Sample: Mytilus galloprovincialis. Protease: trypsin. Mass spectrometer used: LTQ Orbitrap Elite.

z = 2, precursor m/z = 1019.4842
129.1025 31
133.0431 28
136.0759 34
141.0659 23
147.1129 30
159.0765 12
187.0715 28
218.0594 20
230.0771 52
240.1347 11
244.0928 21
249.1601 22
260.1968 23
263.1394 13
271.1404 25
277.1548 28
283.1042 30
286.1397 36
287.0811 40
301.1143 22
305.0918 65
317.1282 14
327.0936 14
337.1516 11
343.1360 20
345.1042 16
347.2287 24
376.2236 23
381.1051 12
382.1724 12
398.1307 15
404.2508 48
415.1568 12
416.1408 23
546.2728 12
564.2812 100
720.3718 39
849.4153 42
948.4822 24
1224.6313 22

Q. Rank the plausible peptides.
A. ADNDQGNVYLVEGVC[Carbamidomethyl]GSLK (confident, 99%)

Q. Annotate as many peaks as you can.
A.
y5	564.28
int C[Carbamidomethyl]GS	305.09
int DN	230.08
y4	404.25
y8	849.42
int C[Carbamidomethyl]GS-H2O	287.08
y7	720.37
int VEG	286.14
imm(Y)	136.08
y1-H2O	129.10
y1	147.11
b3-H2O	283.10
int YL	277.15
b2	187.07
imm(C(cam))	133.04
int GNV	271.14
y9	948.48
y3	347.23
y2	260.20
int VYL	376.22
b4	416.14
b3	301.11
y11	1224.63
int YL-CO	249.16
int DQ	244.09
int C[Carbamidomethyl]G	218.06
int DND	345.10
b4-H2O	398.13
int GVC[Carbamidomethyl]	317.13
int VY	263.14
a2	159.08
int NDQG	415.16
y5-H2O	546.27

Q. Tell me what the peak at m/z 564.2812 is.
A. The m/z 564.2812 peak is y5, meaning the last 5 residues (CGSLK), charge 1+.

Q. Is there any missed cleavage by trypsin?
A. It has none.

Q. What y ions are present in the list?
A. y1, y2, y3, y4, y5, y7, y8, y9 and y11.